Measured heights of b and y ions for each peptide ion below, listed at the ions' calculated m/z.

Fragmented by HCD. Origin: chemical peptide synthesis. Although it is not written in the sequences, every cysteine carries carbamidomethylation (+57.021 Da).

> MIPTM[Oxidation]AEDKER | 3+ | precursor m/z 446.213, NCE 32
175.119: 26.0 y1, 216.632: 4.0 y3²⁺
245.132: 21.0 b2, 274.145: 11.0 y4²⁺
304.162: 9.0 y2, 374.185: 4.0 y6²⁺
432.257: 30.0 y3, 447.703: 24.0 y7²⁺
498.227: 52.0 y8²⁺, 546.753: 100.0 y9²⁺
590.268: 2.0 b5, 603.295: 51.0 y10²⁺
676.326: 23.0 y5, 747.363: 55.0 y6
894.399: 23.0 y7, 995.446: 20.0 y8

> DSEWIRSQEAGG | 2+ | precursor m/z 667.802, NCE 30
133.061: 77.0 y2, 203.066: 36.0 b2
204.098: 31.0 y3, 332.109: 66.0 b3
518.188: 33.0 b4, 566.257: 28.0 b9²⁺
566.773: 38.0 y10²⁺, 704.332: 100.0 y7
817.416: 95.0 y8, 1002.464: 53.0 b8
1003.496: 75.0 y9, 1131.506: 68.0 b9

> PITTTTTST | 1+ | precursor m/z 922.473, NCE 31
207.098: 6.0 y2, 211.144: 66.0 b2
308.145: 6.0 y3, 312.192: 100.0 b3
409.193: 5.0 y4, 413.239: 47.0 b4
510.241: 5.0 y5, 514.287: 29.0 b5
611.288: 4.0 y6, 615.335: 13.0 b6
712.336: 6.0 y7, 716.383: 7.0 b7
803.415: 3.0 b8